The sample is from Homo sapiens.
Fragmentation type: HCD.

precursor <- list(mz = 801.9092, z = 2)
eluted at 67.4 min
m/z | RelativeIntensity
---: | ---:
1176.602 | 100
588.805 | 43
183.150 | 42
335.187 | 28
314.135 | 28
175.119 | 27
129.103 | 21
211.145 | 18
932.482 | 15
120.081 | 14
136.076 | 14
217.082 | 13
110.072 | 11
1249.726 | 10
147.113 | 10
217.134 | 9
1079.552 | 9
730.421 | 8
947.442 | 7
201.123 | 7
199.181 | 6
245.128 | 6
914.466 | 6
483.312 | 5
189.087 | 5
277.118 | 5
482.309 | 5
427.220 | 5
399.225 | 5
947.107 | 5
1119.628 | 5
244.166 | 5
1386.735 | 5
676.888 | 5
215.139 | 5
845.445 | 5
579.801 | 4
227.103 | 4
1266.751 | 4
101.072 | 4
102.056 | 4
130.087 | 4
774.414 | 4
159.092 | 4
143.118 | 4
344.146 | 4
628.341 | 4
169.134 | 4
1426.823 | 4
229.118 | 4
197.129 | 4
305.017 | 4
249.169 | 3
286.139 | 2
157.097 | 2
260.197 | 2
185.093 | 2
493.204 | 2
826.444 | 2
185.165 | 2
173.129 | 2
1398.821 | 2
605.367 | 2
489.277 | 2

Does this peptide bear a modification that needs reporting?
Nope.

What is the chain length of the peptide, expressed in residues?
Peptide length = 14 residues.

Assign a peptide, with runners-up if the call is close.
SEPIPFSDLQQVSR (99%)

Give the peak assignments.
- y1+ +R, 175.119
- y4+ +QVS, 489.277
- y6+ +LQ, 730.421
- y7+ +D, 845.445
- y8+ +S, 932.482
- y9+ +F, 1079.552
- y10+ +P, 1176.602
- y10++, 588.805
- y12+ +PI, 1386.735
- b2+ +SE, 217.082
- b3+ +P, 314.135
- b4+ +I, 427.220
- y2-NH3+, 245.128
- y8-H2O+, 914.466
- y10-H2O++, 579.801
- a2+, 189.087
- a3+, 286.139
- a4+, 399.225
- int(PI-CO), 183.150
- int(DL-CO), 201.123
- int(PI), 211.145
- int(EP), 227.103
- int(DL), 229.118
- imm(Q), 101.072
- imm(E), 102.056
- imm(F), 120.081